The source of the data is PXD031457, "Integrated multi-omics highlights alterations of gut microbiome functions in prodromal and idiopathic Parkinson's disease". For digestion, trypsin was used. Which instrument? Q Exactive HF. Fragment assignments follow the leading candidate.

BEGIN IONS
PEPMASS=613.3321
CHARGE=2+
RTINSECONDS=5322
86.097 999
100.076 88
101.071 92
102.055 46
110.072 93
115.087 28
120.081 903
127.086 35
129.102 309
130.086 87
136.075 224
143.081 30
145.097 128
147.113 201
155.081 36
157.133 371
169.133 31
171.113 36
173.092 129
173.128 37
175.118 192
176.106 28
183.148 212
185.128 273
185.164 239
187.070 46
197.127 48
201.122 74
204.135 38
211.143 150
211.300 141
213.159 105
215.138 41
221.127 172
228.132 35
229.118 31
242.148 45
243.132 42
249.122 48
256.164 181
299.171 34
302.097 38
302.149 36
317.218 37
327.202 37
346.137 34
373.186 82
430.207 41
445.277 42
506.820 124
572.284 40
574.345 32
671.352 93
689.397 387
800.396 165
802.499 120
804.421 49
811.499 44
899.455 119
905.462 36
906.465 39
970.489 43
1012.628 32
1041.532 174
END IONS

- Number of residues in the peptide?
  Number of residues: 11.

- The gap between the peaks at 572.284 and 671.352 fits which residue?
  With a residue mass of 99.068, valine (V) matches the gap of 99.068.

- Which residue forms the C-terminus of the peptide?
  Arginine, symbol R.

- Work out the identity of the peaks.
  [(175.118, "y(1)"), (572.284, "y(4)"), (671.352, "y(5)"), (800.396, "y(6)"), (899.455, "y(7)"), (970.489, "y(8)"), (1041.532, "y(9)"), (185.128, "b(2)"), (256.164, "b(3)"), (327.202, "b(4)"), (157.133, "a(2)"), (115.087, "internal AA-CO"), (143.081, "internal AA"), (171.113, "internal AV"), (201.122, "internal VE-CO"), (229.118, "internal VE"), (242.148, "internal AAV"), (86.097, "L/I immonium"), (102.055, "E immonium"), (120.081, "F immonium"), (136.075, "Y immonium")]

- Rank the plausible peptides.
  AIAAVEVFSYR
ID confidence: high